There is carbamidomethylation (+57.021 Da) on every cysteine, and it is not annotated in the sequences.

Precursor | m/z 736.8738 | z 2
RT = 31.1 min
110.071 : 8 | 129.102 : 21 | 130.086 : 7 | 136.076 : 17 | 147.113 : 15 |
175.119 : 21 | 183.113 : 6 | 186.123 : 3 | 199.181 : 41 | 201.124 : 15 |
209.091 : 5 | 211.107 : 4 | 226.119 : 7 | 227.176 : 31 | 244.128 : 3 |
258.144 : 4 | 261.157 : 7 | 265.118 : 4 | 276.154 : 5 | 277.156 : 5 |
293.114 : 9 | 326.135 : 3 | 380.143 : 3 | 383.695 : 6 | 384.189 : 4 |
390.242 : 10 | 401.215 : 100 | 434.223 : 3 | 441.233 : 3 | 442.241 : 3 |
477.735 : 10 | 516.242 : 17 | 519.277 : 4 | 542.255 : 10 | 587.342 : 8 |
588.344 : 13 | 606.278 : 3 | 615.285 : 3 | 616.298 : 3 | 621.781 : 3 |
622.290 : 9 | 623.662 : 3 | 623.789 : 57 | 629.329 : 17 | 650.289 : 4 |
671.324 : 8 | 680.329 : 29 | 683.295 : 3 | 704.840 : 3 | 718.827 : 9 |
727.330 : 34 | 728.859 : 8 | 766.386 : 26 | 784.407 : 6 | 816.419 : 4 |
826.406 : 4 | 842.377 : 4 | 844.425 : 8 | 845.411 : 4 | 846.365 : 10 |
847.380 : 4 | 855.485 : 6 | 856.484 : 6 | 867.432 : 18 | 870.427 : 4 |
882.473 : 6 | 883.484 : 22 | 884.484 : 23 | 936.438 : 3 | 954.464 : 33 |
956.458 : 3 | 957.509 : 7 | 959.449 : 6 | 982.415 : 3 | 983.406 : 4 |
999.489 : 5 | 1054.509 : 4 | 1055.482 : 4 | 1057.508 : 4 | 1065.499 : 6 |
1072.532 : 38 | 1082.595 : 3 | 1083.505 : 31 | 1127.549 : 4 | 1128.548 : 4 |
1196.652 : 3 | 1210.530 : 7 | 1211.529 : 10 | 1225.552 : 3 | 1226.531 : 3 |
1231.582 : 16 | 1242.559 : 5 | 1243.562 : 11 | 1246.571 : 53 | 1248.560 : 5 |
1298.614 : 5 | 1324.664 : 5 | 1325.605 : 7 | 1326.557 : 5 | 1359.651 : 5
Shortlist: {"ILYESTHLDPER": 0.99}
Modified residues: none | Theoretical neutral mass: 1471.7307 Da | Matched intensity: 60% | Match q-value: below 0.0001 | Protein: Cytochrome c oxidase assembly protein COX20, mitochondrial (Cox20, Q9D7J4) | Protein positions: 98-109 | Observed mass: 1471.733 Da
Peak identities:
y3 401.215
y10 2+ 623.789
y10 1246.571
a2 199.181
b9 1072.532
y8 954.464
b2 227.176
y9 1083.505
y11 2+ 680.329
y6 766.386
y1 175.119
y7 867.432
y5 629.329
y4 516.242
imm. Y 136.076
b3 390.242
y8 2+ 477.735
y9 2+ 542.255
int. YE 293.114
b7 844.425
y11-H2O 2+ 671.324
imm. H 110.071
b8 957.509
y9-H2O 1065.499
y6 2+ 383.695
int. LY 277.156
y11 1359.651
b11 1298.614
b9-H2O 1054.509
int. YE-CO 265.118
b4 519.277
b7-H2O 826.406
y3-NH3 384.189
y10-NH3 2+ 615.285
int. YES 380.143
y7 2+ 434.223

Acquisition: organism=Mus musculus. The sample: material: primary myoblasts; genotype: floxed control (Tnf flox); time: 2 days differentiation; extract: cytoplasmic protein fraction. Cleavage enzyme: trypsin. Spectra were recorded on Orbitrap Exploris 480 using HCD fragmentation.